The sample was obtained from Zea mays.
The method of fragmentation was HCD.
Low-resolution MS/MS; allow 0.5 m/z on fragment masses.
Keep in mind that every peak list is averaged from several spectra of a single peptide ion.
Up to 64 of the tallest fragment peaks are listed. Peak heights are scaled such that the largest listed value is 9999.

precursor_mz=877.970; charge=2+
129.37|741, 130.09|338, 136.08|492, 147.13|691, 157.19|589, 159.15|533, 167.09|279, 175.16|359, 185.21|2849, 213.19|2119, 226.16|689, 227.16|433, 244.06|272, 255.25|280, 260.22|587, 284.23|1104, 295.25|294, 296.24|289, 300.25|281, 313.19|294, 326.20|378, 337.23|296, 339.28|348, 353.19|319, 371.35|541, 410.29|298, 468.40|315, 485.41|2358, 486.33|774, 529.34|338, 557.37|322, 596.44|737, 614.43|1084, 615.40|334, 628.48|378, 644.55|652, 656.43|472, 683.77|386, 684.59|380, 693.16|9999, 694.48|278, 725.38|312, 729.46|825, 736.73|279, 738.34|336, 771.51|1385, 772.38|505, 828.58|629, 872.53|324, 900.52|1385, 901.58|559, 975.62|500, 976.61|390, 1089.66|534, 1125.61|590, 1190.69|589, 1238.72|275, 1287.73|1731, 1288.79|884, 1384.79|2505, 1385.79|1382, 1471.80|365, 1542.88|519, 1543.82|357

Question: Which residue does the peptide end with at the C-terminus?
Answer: Residue: lysine (K).

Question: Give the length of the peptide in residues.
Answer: The peptide is 16 residues long.

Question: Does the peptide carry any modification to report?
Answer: No.

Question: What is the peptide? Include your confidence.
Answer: VIASPPTNFVDEPQIK, very high

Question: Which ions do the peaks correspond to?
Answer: 147.13 = y_1 | 260.22 = y_2 | 485.41 = y_4 | 614.43 = y_5 | 729.46 = y_6 | 975.62 = y_8 | 1089.66 = y_9 | 1190.69 = y_10 | 1287.73 = y_11 | 644.55 = y_11(2+) | 1384.79 = y_12 | 693.16 = y_12(2+) | 1471.80 = y_13 | 1542.88 = y_14 | 213.19 = b_2 | 284.23 = b_3 | 130.09 = y_1-NH3 | 596.44 = y_5-H2O | 353.19 = b_4-H2O | 185.21 = a_2 | 486.33 = y_4 13C | 615.40 = y_5 13C | 976.61 = y_8 13C | 1288.79 = y_11 13C | 1385.79 = y_12 13C | 1543.82 = y_14 13C

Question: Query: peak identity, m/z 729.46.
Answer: Ion y_6 is the peak at m/z 729.46: the last 6 residues (DEPQIK), charge 1+.

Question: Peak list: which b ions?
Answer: b2 and b3.